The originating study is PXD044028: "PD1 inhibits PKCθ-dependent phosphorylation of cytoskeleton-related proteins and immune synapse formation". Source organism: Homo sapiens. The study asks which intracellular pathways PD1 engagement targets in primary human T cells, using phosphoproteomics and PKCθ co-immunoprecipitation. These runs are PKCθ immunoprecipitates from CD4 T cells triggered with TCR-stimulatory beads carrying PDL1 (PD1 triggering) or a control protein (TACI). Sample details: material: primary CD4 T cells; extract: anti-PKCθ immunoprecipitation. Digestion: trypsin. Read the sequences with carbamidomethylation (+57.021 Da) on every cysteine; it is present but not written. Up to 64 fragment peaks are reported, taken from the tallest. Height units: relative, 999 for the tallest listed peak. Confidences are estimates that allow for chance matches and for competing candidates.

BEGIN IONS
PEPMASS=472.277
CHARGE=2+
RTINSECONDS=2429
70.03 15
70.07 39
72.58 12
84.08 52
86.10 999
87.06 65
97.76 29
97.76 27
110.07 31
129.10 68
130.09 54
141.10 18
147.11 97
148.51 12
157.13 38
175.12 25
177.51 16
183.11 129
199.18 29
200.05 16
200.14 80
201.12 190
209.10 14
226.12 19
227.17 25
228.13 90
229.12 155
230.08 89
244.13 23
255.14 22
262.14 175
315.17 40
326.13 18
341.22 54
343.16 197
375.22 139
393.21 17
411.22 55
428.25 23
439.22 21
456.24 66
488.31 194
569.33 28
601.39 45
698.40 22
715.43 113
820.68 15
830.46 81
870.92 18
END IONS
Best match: LDNILLDK, 0.99
Modifications: none | Calculated monoisotopic mass: 942.5386 Da | Explained intensity: 85% | Cleavages seen: 7 of 7 | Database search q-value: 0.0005 | Source protein: Protein kinase C theta type (PRKCQ, Q04759) | Taxon: Homo sapiens | Neutral mass: 942.539 Da
Fragment ions: imm K-NH3 (84.08), imm L/I (86.10), imm N (87.06), y1-H2O (129.10), y1-NH3 (130.09), y1 (147.11), internal IL-CO (199.18), internal NI-CO (200.14), a2 (201.12), internal IL (227.17), internal NI (228.13), b2 (229.12), internal DN (230.08), y2-H2O (244.13), y2 (262.14), a3 (315.17), b3-NH3 (326.13), internal NIL (341.22), b3 (343.16), y3 (375.22), a4 (428.25), b4-NH3 (439.22), b4 (456.24), y4 (488.31), b5 (569.33), y5 (601.39), y6-NH3 (698.40), y6 (715.43), y7 (830.46)